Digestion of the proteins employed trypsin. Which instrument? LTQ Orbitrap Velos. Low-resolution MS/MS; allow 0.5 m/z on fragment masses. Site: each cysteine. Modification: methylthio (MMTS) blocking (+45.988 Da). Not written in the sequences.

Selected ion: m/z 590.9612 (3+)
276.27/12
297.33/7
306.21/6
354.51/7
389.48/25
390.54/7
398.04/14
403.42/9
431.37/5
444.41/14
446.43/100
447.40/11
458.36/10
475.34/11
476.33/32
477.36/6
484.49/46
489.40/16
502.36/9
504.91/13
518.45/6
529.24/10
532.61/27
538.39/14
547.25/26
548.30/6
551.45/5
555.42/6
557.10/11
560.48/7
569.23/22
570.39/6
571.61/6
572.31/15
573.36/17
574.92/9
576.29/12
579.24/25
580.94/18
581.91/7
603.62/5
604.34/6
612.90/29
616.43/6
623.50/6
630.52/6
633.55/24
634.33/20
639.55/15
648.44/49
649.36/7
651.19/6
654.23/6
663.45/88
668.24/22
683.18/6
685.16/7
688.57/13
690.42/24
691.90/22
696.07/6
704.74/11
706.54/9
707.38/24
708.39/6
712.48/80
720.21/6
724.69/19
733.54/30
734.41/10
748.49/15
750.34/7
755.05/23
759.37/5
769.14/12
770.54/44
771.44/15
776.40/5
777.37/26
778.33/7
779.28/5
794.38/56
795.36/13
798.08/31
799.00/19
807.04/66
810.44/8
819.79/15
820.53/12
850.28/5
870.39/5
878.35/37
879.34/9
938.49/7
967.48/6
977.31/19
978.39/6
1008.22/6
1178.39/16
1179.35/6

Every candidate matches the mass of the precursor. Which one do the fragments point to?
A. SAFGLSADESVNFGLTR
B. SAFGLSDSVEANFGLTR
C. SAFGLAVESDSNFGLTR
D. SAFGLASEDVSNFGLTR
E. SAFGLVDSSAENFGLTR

Final answer: D, SAFGLASEDVSNFGLTR.

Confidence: 0.99
Annotated peaks: 276.27 y2 | 306.21 b3 | 446.43 y4 | 476.33 b5 | 477.36 b5 isotope | 489.40 b10^2 | 504.91 y9^2 | 529.24 b6-H2O | 547.25 b6 | 548.30 b6 isotope | 569.23 y10^2 | 576.29 y5-NH3 | 580.94 b12-H2O^2 | 612.90 y11^2 | 648.44 y12^2 | 663.45 b13^2 | 691.90 b14^2 | 704.74 y13^2 | 707.38 y6 | 708.39 y6 isotope | 733.54 y14^2 | 748.49 b15^2 | 776.40 y7-H2O | 777.37 y7-NH3 | 778.33 y7-NH3 isotope | 794.38 y7 | 795.36 y7 isotope | 807.04 y15^2 | 878.35 b9 | 879.34 b9 isotope